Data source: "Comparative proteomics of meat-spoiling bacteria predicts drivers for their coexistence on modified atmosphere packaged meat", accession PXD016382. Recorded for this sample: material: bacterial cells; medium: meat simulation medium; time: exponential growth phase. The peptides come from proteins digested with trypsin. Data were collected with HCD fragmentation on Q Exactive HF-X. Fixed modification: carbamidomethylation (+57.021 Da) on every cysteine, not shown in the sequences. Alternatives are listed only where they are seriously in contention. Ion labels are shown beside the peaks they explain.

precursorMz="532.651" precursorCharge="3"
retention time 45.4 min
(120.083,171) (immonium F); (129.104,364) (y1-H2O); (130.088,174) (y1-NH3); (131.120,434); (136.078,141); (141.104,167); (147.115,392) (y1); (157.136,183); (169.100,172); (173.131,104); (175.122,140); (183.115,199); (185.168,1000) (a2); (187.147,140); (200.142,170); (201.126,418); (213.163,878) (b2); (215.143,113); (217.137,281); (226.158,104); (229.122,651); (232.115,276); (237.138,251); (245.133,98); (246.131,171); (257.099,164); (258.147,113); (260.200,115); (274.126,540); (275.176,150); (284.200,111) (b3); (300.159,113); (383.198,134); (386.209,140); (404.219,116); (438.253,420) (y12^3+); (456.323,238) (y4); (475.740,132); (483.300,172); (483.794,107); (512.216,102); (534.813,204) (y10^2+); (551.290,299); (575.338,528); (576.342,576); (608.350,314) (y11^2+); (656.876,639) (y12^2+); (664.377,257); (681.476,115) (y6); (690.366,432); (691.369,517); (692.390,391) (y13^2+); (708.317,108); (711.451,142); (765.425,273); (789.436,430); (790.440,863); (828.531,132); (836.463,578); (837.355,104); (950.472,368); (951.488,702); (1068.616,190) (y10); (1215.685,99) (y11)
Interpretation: VLAPFGTDNPKPLVK [very strong, 99%]
Elemental formula: C75H122N18O20; Cleavages seen: 7 of 14; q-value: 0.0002; Measured neutral mass: 1594.931 Da
Probably mixed in: IDATLFEQK (2+, m/z 532.79): b2 at 229.122; y2 at 275.176; b3 at 300.159; y3 at 404.219; y4 at 551.290; y5 at 664.377; y6 at 765.425; y7 at 836.463; y8 at 951.488